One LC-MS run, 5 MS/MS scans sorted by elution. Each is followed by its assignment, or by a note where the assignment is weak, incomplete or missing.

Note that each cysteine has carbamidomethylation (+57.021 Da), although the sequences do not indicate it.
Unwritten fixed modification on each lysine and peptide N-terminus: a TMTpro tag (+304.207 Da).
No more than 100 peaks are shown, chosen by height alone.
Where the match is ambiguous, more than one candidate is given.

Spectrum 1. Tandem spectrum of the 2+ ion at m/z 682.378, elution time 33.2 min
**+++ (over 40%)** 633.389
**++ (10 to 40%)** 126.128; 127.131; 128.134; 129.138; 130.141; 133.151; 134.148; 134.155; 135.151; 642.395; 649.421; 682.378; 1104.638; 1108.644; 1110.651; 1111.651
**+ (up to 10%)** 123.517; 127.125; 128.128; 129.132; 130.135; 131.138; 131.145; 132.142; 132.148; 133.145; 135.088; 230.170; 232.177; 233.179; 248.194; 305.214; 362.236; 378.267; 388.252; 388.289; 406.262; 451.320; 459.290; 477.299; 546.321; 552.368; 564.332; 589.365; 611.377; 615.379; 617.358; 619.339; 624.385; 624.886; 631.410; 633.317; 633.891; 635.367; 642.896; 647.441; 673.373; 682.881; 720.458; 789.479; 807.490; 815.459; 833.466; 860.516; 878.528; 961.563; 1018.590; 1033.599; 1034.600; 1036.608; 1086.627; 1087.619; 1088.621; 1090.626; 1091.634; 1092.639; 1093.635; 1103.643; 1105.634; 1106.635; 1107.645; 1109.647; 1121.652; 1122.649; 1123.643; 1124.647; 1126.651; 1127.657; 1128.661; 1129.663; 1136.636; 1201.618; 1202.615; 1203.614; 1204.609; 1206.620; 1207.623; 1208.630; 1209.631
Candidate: TAS(ph)APTK, firm
Molecular formula: C44[13C]14H101N10[15N]4O20P | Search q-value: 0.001 | Species: Homo sapiens | Observed mass: 1362.741 Da
Identified fragments: 126.128 [reporter], 127.125 [reporter], 127.131 [reporter], 128.128 [reporter], 128.134 [reporter], 129.132 [reporter], 129.138 [reporter], 130.135 [reporter], 130.141 [reporter], 131.138 [reporter], 131.145 [reporter], 132.142 [reporter], 132.148 [reporter], 133.145 [reporter], 133.151 [reporter], 134.148 [reporter], 134.155 [reporter], 135.151 [reporter], 305.214 [cleaved tag], 378.267 [a1], 406.262 [b1], 451.320 [y1], 459.290 [b2-H2O], 477.299 [b2], 546.321 [b3-H3PO4], 552.368 [y2], 617.358 [b4-H3PO4], 631.410 [y3-H2O], 633.389 [prec-H3PO4²⁺], 633.891 [prec-H3PO4²⁺ M+1], 649.421 [y3], 673.373 [prec-H2O²⁺], 682.378 [prec²⁺], 682.881 [prec²⁺ M+1], 720.458 [y4], 789.479 [y5-H3PO4], 815.459 [b6-H3PO4], 860.516 [y6-H3PO4]

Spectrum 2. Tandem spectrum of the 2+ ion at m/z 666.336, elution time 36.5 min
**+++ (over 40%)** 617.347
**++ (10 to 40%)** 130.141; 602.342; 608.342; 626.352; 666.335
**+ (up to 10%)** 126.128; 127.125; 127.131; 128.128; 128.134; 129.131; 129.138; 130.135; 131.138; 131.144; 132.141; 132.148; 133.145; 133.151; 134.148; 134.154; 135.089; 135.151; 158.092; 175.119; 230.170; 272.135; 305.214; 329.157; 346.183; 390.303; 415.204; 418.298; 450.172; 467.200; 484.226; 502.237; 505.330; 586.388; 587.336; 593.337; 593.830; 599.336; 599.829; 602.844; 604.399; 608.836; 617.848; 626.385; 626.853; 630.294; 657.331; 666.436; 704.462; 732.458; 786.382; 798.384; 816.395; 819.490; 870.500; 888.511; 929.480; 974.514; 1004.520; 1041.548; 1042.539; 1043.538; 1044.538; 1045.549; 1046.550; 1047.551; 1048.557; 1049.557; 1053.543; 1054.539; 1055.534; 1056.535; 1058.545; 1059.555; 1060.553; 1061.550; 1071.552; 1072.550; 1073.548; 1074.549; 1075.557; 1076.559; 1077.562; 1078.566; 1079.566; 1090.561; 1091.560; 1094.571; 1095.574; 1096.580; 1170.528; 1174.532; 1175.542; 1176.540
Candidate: LSVQSS(ph)GNR, fair / LSVQS(ph)SGNR, speculative
Species: Homo sapiens | Observed mass: 1330.657 Da
Identified fragments, assuming the first: 126.128 [reporter], 127.125 [reporter], 127.131 [reporter], 128.128 [reporter], 128.134 [reporter], 129.131 [reporter], 129.138 [reporter], 130.135 [reporter], 130.141 [reporter], 131.138 [reporter], 131.144 [reporter], 132.141 [reporter], 132.148 [reporter], 133.145 [reporter], 133.151 [reporter], 134.148 [reporter], 134.154 [reporter], 135.151 [reporter], 158.092 [y1-NH3], 175.119 [y1], 272.135 [y2-NH3], 305.214 [cleaved tag], 329.157 [y3-NH3], 346.183 [y3], 390.303 [a1], 415.204 [y4-H3PO4], 418.298 [b1], 502.237 [y5-H3PO4], 505.330 [b2], 586.388 [b3-H2O], 604.399 [b3], 617.347 [prec-H3PO4²⁺], 617.848 [prec-H3PO4²⁺ M+1], 630.294 [y6-H3PO4], 657.331 [prec-H2O²⁺], 666.335 [prec²⁺], 704.462 [a4], 732.458 [b4], 816.395 [y8-H3PO4], 819.490 [b5], 888.511 [b6-H3PO4]

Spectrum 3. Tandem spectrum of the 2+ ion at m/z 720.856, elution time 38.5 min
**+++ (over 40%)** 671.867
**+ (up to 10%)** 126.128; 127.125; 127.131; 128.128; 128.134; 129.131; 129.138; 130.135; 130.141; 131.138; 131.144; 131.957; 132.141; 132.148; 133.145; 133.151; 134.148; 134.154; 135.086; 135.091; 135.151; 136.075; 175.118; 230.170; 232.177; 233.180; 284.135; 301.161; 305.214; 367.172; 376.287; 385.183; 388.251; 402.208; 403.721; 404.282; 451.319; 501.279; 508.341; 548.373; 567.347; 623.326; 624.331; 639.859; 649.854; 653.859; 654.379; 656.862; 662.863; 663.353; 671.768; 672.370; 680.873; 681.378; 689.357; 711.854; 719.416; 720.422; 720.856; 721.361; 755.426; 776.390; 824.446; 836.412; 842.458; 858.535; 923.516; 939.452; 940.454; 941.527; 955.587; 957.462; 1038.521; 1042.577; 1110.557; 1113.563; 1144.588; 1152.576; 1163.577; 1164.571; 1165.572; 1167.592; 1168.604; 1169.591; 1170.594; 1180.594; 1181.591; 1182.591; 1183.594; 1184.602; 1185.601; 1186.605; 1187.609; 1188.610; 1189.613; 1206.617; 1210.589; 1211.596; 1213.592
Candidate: VYSTSVTGS(ph)R, good
Molecular formula: C52[13C]7H99N14[15N]2O23P | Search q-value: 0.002 | Species: Homo sapiens | Observed mass: 1439.697 Da
Identified fragments: 126.128 [reporter], 127.125 [reporter], 127.131 [reporter], 128.128 [reporter], 128.134 [reporter], 129.131 [reporter], 129.138 [reporter], 130.135 [reporter], 130.141 [reporter], 131.138 [reporter], 131.144 [reporter], 132.141 [reporter], 132.148 [reporter], 133.145 [reporter], 133.151 [reporter], 134.148 [reporter], 134.154 [reporter], 135.151 [reporter], 136.075 [imm Y], 175.118 [y1], 301.161 [y3-H3PO4], 305.214 [cleaved tag], 376.287 [a1], 402.208 [y4-H3PO4], 404.282 [b1], 501.279 [y5-H3PO4], 567.347 [b2], 654.379 [b3], 671.867 [prec-H3PO4²⁺], 672.370 [prec-H3PO4²⁺ M+1], 689.357 [y7-H3PO4], 711.854 [prec-H2O²⁺], 720.856 [prec²⁺], 721.361 [prec²⁺ M+1], 755.426 [b4], 776.390 [y8-H3PO4], 824.446 [b5-H2O], 842.458 [b5], 923.516 [b6-H2O], 939.452 [y9-H3PO4], 940.454 [y9-H3PO4 M+1], 941.527 [b6], 1042.577 [b7]

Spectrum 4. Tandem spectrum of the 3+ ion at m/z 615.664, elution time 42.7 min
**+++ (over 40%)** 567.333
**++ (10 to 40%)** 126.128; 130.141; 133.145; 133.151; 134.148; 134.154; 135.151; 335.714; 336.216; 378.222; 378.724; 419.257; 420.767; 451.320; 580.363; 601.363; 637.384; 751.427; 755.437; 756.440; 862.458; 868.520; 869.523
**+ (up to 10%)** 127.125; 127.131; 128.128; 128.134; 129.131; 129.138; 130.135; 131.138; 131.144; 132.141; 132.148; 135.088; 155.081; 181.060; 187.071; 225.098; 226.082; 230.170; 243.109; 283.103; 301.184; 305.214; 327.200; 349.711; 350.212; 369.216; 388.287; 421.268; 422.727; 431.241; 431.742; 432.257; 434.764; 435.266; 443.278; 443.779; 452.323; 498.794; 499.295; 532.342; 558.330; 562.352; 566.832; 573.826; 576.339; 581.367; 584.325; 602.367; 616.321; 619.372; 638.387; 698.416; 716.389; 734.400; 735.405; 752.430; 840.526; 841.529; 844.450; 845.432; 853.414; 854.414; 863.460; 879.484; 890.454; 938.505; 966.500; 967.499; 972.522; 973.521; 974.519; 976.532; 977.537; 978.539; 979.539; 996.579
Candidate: NIS(ph)PGLQNGEK, firm
Molecular formula: C64[13C]14H132N17[15N]4O27P | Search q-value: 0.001 | Species: Homo sapiens | Observed mass: 1843.970 Da
Identified fragments: 126.128 [reporter], 127.125 [reporter], 127.131 [reporter], 128.128 [reporter], 128.134 [reporter], 129.131 [reporter], 129.138 [reporter], 130.135 [reporter], 130.141 [reporter], 131.138 [reporter], 131.144 [reporter], 132.141 [reporter], 132.148 [reporter], 133.145 [reporter], 133.151 [reporter], 134.148 [reporter], 134.154 [reporter], 135.151 [reporter], 155.081 [internal PG], 187.071 [internal GE], 243.109 [internal QN], 305.214 [cleaved tag], 419.257 [b1], 431.241 [y5-H2O²⁺], 431.742 [y5-H2O²⁺ M+1], 451.320 [y1], 452.323 [y1 M+1], 532.342 [b2], 562.352 [y2-H2O], 573.826 [y8²⁺], 580.363 [y2], 581.367 [y2 M+1], 601.363 [b3-H3PO4], 602.367 [b3-H3PO4 M+1], 619.372 [y3-H2O], 637.384 [y3], 638.387 [y3 M+1], 698.416 [b4-H3PO4], 734.400 [y4-NH3], 735.405 [y4-NH3 M+1], 751.427 [y4], 752.430 [y4 M+1], 755.437 [b5-H3PO4], 756.440 [b5-H3PO4 M+1], 853.414 [b5], 854.414 [b5 M+1], 862.458 [y5-NH3], 863.460 [y5-NH3 M+1], 868.520 [b6-H3PO4], 869.523 [b6-H3PO4 M+1], 879.484 [y5], 938.505 [a6], 966.500 [b6], 967.499 [b6 M+1], 996.579 [b7-H3PO4]

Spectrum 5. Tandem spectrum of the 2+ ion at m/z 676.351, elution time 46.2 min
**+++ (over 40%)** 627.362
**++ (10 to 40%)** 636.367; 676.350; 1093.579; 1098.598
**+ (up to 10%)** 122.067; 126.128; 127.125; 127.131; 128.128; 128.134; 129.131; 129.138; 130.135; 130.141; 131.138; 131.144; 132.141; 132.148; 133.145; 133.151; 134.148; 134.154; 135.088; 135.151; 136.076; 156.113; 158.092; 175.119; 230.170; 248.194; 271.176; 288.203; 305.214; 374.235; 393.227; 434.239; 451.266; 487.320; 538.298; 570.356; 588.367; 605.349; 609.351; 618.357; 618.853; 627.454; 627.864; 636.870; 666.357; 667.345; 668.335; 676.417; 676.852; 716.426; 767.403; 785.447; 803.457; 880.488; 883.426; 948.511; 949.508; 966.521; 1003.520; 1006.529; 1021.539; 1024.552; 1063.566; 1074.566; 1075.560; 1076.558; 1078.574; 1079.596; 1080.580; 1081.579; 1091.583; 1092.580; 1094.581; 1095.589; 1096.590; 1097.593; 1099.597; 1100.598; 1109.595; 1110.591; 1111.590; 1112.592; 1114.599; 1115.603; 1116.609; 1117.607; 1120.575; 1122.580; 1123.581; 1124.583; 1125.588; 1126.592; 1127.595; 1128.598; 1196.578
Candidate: S(ph)LTQSYLR, firm
Molecular formula: C50[13C]7H96N13[15N]2O20P | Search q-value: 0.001 | Species: Homo sapiens | Observed mass: 1350.687 Da
Identified fragments: 126.128 [reporter], 127.125 [reporter], 127.131 [reporter], 128.128 [reporter], 128.134 [reporter], 129.131 [reporter], 129.138 [reporter], 130.135 [reporter], 130.141 [reporter], 131.138 [reporter], 131.144 [reporter], 132.141 [reporter], 132.148 [reporter], 133.145 [reporter], 133.151 [reporter], 134.148 [reporter], 134.154 [reporter], 135.151 [reporter], 136.076 [imm Y], 158.092 [y1-NH3], 175.119 [y1], 271.176 [y2-NH3], 288.203 [y2], 305.214 [cleaved tag], 434.239 [y3-NH3], 451.266 [y3], 487.320 [b2-H3PO4], 538.298 [y4], 588.367 [b3-H3PO4], 627.362 [prec-H3PO4²⁺], 627.864 [prec-H3PO4²⁺ M+1], 666.357 [y5], 667.345 [prec-H2O²⁺], 668.335 [b3-H2O], 676.350 [prec²⁺], 676.852 [prec²⁺ M+1], 716.426 [b4-H3PO4], 767.403 [y6], 803.457 [b5-H3PO4], 880.488 [y7], 883.426 [b5-H2O], 966.521 [b6-H3PO4], 1079.596 [b7-H3PO4]

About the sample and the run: The sample comes from Homo sapiens. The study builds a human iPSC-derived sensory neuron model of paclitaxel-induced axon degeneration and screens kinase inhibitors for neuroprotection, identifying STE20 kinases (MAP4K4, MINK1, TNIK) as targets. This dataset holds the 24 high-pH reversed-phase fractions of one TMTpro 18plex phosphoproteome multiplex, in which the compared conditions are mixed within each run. Sample details: run type: fraction series; extract: Fe-NTA phosphopeptide enrichment; fraction: 20. The peptides result from digestion with trypsin. Mass spectrometer: Orbitrap Ascend. Fragmentation method: HCD.